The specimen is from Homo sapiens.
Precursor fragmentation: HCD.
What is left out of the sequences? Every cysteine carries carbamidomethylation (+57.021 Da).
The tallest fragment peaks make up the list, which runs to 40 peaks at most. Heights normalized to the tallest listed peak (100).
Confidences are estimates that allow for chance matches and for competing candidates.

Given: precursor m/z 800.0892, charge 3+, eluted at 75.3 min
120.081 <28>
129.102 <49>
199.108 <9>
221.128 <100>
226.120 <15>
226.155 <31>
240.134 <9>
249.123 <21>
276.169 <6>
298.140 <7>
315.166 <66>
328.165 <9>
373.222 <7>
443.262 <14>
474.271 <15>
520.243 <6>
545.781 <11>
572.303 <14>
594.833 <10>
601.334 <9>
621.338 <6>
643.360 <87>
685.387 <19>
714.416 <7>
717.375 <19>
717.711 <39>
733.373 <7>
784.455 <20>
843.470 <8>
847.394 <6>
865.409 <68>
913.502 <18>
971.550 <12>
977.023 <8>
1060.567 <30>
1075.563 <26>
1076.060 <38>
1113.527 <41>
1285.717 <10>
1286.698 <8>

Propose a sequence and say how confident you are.
TFPTFKFEDPKFEVIEKPQA, very high, 99%

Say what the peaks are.
120.081 = imm. F, 199.108 = PT internal, 221.128 = a2, 226.120 = PQ internal, 226.155 = PK internal, 249.123 = b2, 276.169 = FK internal, 298.140 = y3-17, 315.166 = y3, 328.165 = b3-18, 373.222 = PKF internal, 443.262 = y4, 474.271 = PTFK internal, 520.243 = KFED internal, 572.303 = y5, 594.833 = y10^2+, 601.334 = PKFEV internal, 621.338 = PTFKF internal, 643.360 = y11^2+, 685.387 = y6, 714.416 = PKFEVI internal, 717.375 = y18^3+, 717.711 = y18^3+ isotope, 784.455 = y7, 913.502 = y8, 1060.567 = y9, 1075.563 = y18^2+, 1076.060 = y18^2+ isotope, 1113.527 = b9, 1285.717 = y11